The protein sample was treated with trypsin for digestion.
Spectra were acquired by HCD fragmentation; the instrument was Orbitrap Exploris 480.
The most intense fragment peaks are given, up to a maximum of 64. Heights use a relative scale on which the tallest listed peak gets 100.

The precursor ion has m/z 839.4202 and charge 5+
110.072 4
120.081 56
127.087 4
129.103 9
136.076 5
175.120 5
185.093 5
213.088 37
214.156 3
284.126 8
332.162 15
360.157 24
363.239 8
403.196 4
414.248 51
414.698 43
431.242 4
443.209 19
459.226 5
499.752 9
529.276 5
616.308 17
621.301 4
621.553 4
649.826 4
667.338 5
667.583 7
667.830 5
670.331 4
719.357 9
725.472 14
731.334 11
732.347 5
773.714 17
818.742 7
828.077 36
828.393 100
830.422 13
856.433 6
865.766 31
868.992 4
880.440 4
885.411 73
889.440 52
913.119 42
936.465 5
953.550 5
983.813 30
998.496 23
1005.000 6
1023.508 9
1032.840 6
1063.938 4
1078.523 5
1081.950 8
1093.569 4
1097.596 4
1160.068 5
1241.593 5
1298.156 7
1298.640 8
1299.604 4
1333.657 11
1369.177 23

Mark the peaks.
mz,ion
175.120,y1 +R
414.248,y4 +PAA
529.276,y5 +D
616.308,y6 +S
731.334,y7 +D
828.393,y8 +P
414.698,y8 2+
885.411,y9 +G
443.209,y9 2+
998.496,y10 +L
499.752,y10 2+
856.433,y17 2+
936.465,b16 2+
1005.000,b17 2+ +H
670.331,b17 3+
1078.523,b18 2+ +F
719.357,b18 3+
1160.068,b19 2+ +Y
773.714,b19 3+
1241.593,b20 2+ +Y
828.077,b20 3+
865.766,b21 3+ +L
1333.657,b22 2+ +A
889.440,b22 3+
1369.177,b23 2+ +A
913.119,b23 3+
983.813,b25 3+ +PD
1032.840,b26 3+ +F
127.087,b2-NH3 2+
185.093,PD-CO internal
213.088,PD internal
284.126,APD internal
360.157,PDF internal
459.226,PDFV internal
110.072,imm H
120.081,imm F
136.076,imm Y

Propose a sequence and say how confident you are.
LRELMHLGNMMHSHALHFYYLAAPDFVLGPDSDPAAR
Certainty: firm, 99%

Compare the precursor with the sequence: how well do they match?
Theoretical m/z = 839.4119, thus error = +9.8 ppm.

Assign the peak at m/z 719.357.
m/z 719.357 = b18 3+; the first 18 residues (LRELMHLGNMMHSHALHF), charge 3+.

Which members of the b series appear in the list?
b16, b17, b18, b19, b20, b21, b22, b23, b25 and b26.

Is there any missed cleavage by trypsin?
Missed sites: 1, after R2.